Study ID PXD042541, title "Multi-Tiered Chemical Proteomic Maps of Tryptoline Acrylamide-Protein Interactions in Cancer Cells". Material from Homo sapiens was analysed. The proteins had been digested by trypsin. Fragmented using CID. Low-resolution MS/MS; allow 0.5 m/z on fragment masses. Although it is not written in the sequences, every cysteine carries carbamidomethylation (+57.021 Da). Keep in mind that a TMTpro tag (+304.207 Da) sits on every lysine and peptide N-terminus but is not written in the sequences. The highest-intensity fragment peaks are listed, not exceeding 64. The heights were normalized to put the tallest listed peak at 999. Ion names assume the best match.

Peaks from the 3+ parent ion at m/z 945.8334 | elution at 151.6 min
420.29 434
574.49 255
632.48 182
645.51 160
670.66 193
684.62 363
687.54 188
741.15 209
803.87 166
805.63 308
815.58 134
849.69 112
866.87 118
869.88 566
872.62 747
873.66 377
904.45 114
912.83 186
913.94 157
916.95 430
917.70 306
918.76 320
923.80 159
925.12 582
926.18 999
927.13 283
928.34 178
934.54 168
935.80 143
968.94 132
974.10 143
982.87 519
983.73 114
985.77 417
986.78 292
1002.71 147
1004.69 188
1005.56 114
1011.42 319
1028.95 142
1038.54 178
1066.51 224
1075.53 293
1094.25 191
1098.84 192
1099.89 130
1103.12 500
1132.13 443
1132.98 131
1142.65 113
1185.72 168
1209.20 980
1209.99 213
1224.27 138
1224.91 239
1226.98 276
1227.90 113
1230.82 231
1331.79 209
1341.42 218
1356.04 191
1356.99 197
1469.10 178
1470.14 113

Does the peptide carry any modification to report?
No.

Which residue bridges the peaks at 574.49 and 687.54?
Here the gap is 113.05, a match for leucine or isoleucine (L/I) with its residue mass of 113.08.

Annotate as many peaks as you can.
- 420.29: b1
- 574.49: y5
- 632.48: b3
- 684.62: b10 2+
- 687.54: y6
- 741.15: b11 2+
- 803.87: y14 2+
- 805.63: b12 2+
- 815.58: y7
- 869.88: b13 2+
- 872.62: y8
- 873.66: y8 isotope
- 916.95: y16 2+
- 926.18: b14 2+
- 982.87: b15 2+
- 985.77: y9
- 986.78: y9 isotope
- 1004.69: b7
- 1005.56: b7 isotope
- 1011.42: b16 2+
- 1038.54: y19 2+
- 1075.53: b17 2+
- 1098.84: y10
- 1099.89: y10 isotope
- 1224.27: b20 2+
- 1226.98: y11
- 1227.90: y11 isotope
- 1230.82: b9
- 1356.04: y12
- 1356.99: y12 isotope
- 1469.10: y13
- 1470.14: y13 isotope

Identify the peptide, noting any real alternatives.
DPDEGVSPEHLEQLLGQLGQTLR (prob. 99%)

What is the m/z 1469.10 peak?
That's y13 at m/z 1469.10, in other words the last 13 residues (LEQLLGQLGQTLR), charge 1+.